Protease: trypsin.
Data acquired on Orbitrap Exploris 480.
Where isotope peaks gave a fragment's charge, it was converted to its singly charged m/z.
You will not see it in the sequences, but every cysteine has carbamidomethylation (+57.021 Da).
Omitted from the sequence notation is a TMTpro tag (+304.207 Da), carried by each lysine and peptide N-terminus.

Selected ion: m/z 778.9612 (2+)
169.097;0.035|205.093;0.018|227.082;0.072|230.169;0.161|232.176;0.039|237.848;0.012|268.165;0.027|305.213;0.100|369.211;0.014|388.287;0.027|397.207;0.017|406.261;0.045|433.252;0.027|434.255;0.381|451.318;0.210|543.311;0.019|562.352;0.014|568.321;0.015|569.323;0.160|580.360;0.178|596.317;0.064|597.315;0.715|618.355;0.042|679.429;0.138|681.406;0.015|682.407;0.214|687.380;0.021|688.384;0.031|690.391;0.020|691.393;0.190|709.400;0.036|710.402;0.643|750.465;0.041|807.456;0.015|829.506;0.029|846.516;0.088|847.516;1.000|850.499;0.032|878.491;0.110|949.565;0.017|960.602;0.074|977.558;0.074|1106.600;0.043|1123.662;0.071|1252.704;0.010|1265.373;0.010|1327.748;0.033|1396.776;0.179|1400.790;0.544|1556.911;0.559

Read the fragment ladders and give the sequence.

Precursor neutral mass is 1555.908 Da (m/z 778.9612, charge state 2+).

y fragments, read from the C-terminus, starting with one water and one proton (19.018):
y1 451.318: +432.300 = K(+304.21)
y2 580.360: +129.042 = E
y3 679.429: +99.069 = V
y4 750.465: +71.036 = A
y5 847.516: +97.051 = P
y6 960.602: +113.086 = L/I
y7 1123.662: +163.060 = Y
How far from the last y ion to MH+? 433.25 = E with the terminal +304.21

b ladder from the N-terminus, baseline proton = 1.007:
b1 434.255: +433.248 = E with the terminal +304.21
b2 597.315: +163.060 = Y
b3 710.402: +113.087 = L/I
b4 807.456: +97.054 = P
b5 878.491: +71.035 = A
b6 977.558: +99.067 = V
b7 1106.600: +129.042 = E
Whole peptide (MH+, less water) minus the last b ion: 432.30 = K(+304.21)

Answer: the peptide is EYIPAVEK, with calculated mass 1555.911 Da. The steps do not tell L from I, so the letters chosen there are not shown by the ladders.

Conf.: secure
Peak identities: int. PA = 169.10, int. PAV = 268.17, cleaved tag = 305.21, int. PAVE = 397.21, a1 = 406.26, b1 = 434.26, y1 = 451.32, y2-H2O = 562.35, a2 = 569.32, y2 = 580.36, b2 = 597.32, y3 = 679.43, a3 = 682.41, b3 = 710.40, y4 = 750.47, b4 = 807.46, y5-H2O = 829.51, y5 = 847.52, a5 = 850.50, b5 = 878.49, a6 = 949.57, y6 = 960.60, b6 = 977.56, b7 = 1106.60, y7 = 1123.66, prec = 1556.91